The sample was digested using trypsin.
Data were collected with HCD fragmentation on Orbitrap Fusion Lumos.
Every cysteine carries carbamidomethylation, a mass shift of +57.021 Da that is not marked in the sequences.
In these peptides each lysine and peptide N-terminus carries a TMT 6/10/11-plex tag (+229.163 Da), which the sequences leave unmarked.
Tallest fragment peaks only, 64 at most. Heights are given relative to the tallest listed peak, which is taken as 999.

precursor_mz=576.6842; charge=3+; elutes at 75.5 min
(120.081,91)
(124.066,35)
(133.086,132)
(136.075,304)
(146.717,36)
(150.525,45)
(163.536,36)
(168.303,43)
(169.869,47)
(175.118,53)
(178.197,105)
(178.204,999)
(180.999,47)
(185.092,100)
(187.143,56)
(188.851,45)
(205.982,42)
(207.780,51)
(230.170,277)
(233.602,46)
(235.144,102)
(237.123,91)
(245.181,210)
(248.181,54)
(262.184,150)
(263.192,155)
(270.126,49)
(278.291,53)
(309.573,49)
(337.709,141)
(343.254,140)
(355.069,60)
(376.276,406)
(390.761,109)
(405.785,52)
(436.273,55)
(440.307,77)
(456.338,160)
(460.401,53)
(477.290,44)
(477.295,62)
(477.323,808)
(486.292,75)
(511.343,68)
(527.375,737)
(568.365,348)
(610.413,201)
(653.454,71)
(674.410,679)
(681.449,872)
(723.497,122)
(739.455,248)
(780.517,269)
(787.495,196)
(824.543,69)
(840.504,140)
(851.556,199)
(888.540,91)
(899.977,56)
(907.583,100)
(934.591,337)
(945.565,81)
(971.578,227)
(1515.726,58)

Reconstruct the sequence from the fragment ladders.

Precursor m/z = 576.6842, charge = 3+, neutral mass = 1727.031 Da.

y ladder, read from the C-terminal end, beginning with water plus a proton (19.018):
y1 376.276: +357.258 = K(+229.16)
y2 477.323: +101.047 = T
y4 739.455: +262.132 = a gap that could be V + Y
y5 840.504: +101.049 = T
From the last y ion to the intact peptide (MH+): 887.53 = a gap of unknown composition

The b ladder begins at 1.007 (a proton) and is read from the N-terminus:
b1 343.254: +342.247 = L/I with the terminal +229.16
b2 456.338: +113.084 = L/I
b3 527.375: +71.037 = A
b4 674.410: +147.035 = M(+15.99)
b5 787.495: +113.085 = L/I
b6 888.540: +101.045 = T

These steps get as far as LLAM[+15.9949]LTT<262.132>TK, leaving the gaps open. L = Leu or Ile.

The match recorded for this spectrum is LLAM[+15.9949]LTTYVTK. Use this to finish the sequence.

YV weighs 262.132, for the gap of 262.132.
The whole peptide comes to 1727.031 Da, against 1727.031 measured.

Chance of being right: 0.99
Ion assignments: y2 (477.323), b3 (527.375), b4 (674.410), y1 (376.276), imm Y (136.075), tag ion (230.170), y4 (739.455), b7-H2O (971.578), b4-CH4SO (610.413), b5 (787.495), b2 (456.338), b1 (343.254), y5 (840.504), b5-CH4SO (723.497), b6 (888.540), b6-CH4SO (824.543)